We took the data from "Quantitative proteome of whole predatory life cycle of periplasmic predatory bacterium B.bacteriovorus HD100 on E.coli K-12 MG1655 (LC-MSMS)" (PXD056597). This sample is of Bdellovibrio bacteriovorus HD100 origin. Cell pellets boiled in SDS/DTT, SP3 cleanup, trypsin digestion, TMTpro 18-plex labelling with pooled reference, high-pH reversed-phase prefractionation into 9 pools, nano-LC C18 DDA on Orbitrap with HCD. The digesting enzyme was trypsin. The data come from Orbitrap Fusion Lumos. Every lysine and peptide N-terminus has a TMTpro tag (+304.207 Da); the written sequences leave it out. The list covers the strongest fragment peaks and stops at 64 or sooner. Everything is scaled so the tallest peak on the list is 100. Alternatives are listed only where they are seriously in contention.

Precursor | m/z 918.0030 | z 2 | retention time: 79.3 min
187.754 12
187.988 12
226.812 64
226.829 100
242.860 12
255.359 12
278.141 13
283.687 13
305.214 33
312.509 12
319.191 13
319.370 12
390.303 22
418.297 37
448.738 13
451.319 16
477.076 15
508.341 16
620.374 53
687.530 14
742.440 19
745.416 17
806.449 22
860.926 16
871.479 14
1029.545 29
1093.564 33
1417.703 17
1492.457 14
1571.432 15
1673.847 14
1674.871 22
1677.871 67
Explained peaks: 451.319 y1; 508.341 y2; 742.440 y4; 871.479 y5; 1029.545 y7; 1417.703 y10; 418.297 b1; 620.374 b3; 806.449 b4; 1093.564 b7; 390.303 a1; 305.214 tag ion
Proposed sequence: IMAWSAEYAGK (confidence 99%)
Modifications: only the fixed ones
Formula: C72[13C]14H133N15[15N]4O22S
Mass error: -1.6 ppm
Cleavages seen: 7 of 10
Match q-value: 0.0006
From protein: Adventurous gliding motility protein U (Bd2374, Q6MKL4)
Observed mass: 1833.991 Da